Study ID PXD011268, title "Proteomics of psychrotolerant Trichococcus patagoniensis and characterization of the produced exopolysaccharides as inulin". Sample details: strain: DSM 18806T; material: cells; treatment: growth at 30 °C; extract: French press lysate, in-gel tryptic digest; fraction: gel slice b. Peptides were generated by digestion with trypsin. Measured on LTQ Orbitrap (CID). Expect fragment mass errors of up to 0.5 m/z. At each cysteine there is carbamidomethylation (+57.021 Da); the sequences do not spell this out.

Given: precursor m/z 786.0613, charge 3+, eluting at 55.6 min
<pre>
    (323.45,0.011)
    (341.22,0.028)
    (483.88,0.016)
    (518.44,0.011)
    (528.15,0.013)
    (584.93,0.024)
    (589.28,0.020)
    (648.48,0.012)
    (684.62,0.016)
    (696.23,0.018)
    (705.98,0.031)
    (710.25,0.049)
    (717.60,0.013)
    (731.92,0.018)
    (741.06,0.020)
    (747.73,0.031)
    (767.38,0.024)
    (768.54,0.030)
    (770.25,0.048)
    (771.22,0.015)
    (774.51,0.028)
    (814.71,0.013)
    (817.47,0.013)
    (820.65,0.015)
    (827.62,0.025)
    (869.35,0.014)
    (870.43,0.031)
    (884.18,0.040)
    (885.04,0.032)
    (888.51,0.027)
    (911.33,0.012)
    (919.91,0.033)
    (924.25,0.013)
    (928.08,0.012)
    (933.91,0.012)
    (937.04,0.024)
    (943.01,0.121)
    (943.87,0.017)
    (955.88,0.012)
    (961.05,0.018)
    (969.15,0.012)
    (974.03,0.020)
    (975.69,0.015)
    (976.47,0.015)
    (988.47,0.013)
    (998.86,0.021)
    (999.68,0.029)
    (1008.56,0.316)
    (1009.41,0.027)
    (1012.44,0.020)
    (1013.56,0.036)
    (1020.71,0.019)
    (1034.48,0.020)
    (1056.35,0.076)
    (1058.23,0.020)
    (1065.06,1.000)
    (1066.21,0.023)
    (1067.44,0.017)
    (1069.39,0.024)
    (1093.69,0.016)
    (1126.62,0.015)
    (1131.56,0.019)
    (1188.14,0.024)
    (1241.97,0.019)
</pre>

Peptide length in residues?
It contains 20 residues.

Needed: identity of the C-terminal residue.
R = arginine.

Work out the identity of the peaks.
ion	m/z
y5	589.28
y12(2+)	705.98
y16(2+)	943.01
y17(2+) +M	1008.56
y18(2+) +I	1065.06
b3 +NII	341.22
b16(2+)	919.91

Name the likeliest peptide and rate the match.
NIIMDETENQLSHEIAVMIR (confidence 0.99)

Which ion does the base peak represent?
m/z 1065.06 is y18(2+): the last 18 residues (IMDETENQLSHEIAVMIR), charge 2+.